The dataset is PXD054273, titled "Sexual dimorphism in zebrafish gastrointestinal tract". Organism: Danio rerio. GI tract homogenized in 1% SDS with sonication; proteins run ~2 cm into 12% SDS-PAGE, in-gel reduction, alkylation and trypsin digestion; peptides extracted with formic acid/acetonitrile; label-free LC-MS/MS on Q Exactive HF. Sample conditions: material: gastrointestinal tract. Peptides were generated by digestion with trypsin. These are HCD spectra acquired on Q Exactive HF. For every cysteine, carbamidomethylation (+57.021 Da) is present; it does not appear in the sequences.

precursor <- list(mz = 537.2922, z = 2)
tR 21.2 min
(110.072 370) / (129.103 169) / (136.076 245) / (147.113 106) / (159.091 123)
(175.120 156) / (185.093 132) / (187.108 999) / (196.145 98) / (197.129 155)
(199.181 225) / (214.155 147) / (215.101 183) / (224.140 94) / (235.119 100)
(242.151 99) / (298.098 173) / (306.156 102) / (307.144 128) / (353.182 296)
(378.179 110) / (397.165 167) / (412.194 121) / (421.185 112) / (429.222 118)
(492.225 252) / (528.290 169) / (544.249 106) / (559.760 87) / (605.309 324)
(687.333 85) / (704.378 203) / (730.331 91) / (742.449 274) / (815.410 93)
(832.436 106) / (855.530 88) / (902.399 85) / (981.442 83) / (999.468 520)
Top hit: QLQVLANCK, high
Modifications: only the fixed ones
Molecular formula: C45H80N14O14S
Theoretical neutral mass: 1072.5699 Da
Mass error: -0.1 ppm
Bond coverage: 7 of 8
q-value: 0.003
From protein: Serine hydroxymethyltransferase (shmt1, Q7SXN1)
Specificity: one end was not made by the enzyme
Stretches of unproven order: Q1-L2
Fragment matches:
m/z 129.103: y1-H2O
m/z 147.113: y1
m/z 214.155: a2
m/z 224.140: b2-H2O
m/z 242.151: b2
m/z 307.144: y2
m/z 353.182: b3-NH3
m/z 421.185: y3
m/z 492.225: y4
m/z 528.290: prec-H2O²⁺
m/z 605.309: y5
m/z 704.378: y6
m/z 815.410: y7-NH3
m/z 832.436: y7